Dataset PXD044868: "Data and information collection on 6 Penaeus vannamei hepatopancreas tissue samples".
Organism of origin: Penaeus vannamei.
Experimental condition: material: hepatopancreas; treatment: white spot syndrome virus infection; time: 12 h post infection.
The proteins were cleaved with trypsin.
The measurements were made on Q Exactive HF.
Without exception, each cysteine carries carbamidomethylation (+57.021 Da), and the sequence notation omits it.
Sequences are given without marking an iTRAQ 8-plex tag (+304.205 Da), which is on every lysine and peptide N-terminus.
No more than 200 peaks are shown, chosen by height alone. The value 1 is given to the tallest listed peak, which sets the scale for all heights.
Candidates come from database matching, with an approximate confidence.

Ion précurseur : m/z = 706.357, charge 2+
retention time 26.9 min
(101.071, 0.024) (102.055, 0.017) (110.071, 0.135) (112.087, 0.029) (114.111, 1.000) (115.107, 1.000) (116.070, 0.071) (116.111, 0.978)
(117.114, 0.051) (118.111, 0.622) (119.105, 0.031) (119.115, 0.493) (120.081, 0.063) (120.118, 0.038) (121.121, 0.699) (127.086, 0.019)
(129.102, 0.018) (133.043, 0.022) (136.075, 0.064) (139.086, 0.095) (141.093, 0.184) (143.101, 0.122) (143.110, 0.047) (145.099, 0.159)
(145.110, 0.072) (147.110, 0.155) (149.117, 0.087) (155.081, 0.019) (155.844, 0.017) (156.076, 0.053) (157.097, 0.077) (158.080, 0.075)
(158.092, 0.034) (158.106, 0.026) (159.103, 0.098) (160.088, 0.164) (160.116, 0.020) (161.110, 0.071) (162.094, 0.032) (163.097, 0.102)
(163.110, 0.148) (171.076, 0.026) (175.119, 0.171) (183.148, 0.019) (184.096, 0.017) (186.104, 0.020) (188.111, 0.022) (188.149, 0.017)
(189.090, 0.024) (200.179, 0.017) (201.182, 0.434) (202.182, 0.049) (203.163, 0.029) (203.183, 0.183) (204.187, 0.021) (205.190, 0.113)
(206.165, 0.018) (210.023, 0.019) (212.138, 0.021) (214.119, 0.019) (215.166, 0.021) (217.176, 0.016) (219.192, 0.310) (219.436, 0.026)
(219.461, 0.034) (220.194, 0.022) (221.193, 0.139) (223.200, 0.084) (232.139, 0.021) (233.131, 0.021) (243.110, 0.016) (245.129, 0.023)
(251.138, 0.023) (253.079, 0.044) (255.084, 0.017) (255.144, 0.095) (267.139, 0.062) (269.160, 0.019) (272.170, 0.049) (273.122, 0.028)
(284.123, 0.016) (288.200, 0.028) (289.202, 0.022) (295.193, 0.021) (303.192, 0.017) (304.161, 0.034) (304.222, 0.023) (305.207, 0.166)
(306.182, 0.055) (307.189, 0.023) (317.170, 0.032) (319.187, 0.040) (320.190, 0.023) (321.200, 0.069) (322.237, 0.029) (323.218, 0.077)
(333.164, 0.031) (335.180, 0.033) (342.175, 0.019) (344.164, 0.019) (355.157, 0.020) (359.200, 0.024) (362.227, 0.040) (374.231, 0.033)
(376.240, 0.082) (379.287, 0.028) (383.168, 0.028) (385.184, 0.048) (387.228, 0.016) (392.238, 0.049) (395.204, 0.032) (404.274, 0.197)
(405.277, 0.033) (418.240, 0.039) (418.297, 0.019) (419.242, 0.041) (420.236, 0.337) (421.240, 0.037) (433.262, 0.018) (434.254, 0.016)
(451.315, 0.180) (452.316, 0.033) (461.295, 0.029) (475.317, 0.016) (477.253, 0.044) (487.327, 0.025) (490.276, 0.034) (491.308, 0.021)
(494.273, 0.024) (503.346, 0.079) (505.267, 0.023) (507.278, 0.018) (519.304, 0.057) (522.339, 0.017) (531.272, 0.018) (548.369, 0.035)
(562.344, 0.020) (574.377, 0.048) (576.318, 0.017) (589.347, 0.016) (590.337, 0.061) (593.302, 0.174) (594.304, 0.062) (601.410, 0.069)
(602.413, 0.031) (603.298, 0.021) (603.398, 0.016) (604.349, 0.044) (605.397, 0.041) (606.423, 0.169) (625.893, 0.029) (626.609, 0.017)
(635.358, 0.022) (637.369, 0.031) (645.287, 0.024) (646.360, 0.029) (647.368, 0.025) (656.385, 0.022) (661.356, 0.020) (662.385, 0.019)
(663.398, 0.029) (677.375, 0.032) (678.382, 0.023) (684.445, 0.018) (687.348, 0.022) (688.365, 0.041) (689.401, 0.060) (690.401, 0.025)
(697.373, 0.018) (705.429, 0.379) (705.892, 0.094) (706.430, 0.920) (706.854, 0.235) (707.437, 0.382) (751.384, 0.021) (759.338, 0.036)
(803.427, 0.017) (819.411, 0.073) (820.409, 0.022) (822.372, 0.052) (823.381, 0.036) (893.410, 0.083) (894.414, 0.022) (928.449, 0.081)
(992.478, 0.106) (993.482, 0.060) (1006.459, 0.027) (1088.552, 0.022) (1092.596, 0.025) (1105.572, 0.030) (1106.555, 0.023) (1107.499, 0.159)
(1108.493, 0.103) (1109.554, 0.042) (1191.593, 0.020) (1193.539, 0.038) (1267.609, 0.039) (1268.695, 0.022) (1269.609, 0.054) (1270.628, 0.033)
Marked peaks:
  175.119 y1 +R
  272.170 y2 +P
  359.200 y3 +S
  593.302 y5 +FS
  822.372 y8 +GGD
  893.410 y9 +A
  992.478 y10 +V
  420.236 b1 +D
  519.304 b2 +V
  590.337 b3 +A
  819.411 b6 +GGD
  158.092 y1-NH3
  255.144 y2-NH3
  342.175 y3-NH3
  392.238 a1
  491.308 a2
  562.344 a3
  112.087 imm(R-NH3)
  114.111 reporter ion
  115.107 reporter ion
  116.111 reporter ion
  117.114 reporter ion
  118.111 reporter ion
  119.105 reporter ion
  119.115 reporter ion
  120.118 reporter ion
  121.121 reporter ion
  421.240 b1 isotope
  594.304 y5 isotope
  820.409 b6 isotope
  823.381 y8 isotope
  894.414 y9 isotope
  993.482 y10 isotope
Candidate: DVAGGDFSSPR, probability 0.99
Modified residues: only the fixed ones
Explained intensity: 40%
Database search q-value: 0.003
Protein: RanBP2-type domain-containing protein (C7M84_016610, A0A423SMN4)
Protein positions: 64-74
Protein's organism: Penaeus vannamei
Measured neutral mass: 1410.699 Da
Order taken from the database: G4-D6, F7-S8